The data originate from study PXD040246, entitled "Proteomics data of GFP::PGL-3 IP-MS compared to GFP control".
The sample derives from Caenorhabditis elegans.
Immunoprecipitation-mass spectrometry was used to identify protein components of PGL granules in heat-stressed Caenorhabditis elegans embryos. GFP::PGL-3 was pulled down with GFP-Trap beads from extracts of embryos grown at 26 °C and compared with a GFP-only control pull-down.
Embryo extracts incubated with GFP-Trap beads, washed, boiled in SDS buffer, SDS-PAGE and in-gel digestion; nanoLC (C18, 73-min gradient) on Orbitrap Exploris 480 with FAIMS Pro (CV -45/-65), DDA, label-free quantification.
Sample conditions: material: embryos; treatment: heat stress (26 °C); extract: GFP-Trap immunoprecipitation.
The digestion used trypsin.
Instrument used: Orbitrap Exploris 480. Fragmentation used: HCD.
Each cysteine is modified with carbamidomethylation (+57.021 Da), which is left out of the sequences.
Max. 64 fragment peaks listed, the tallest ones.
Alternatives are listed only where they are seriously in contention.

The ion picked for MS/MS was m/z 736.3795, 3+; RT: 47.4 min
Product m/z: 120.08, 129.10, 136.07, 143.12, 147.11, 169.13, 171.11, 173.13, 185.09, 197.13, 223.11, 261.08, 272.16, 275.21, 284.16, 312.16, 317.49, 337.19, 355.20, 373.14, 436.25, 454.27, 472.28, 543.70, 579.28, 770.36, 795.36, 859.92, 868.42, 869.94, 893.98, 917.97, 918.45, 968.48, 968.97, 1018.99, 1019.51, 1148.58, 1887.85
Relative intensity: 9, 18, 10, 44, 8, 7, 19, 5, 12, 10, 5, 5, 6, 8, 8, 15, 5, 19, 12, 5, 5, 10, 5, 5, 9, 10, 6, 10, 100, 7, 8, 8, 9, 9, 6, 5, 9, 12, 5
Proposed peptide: GITTVPVDFEHEAFQNFKK
Assignment confidence: 0.90
Modified residues: none
Molecular formula: C102H151N25O30
Theoretical neutral mass: 2206.1059 Da
Mass error: +4.9 ppm
Bonds covered: 7 of 18
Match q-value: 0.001
Species: Caenorhabditis elegans
Assignments:
120.08 immonium F
129.10 y1-H2O
143.12 a2
147.11 y1
169.13 int(VP-CO)
171.11 b2
197.13 int(VP)
272.16 b3
275.21 y2
312.16 int(PVD)
355.20 b4-H2O
454.27 b5-H2O
472.28 b5
770.36 y12²⁺
868.42 y14²⁺
968.48 y16²⁺
1148.58 y9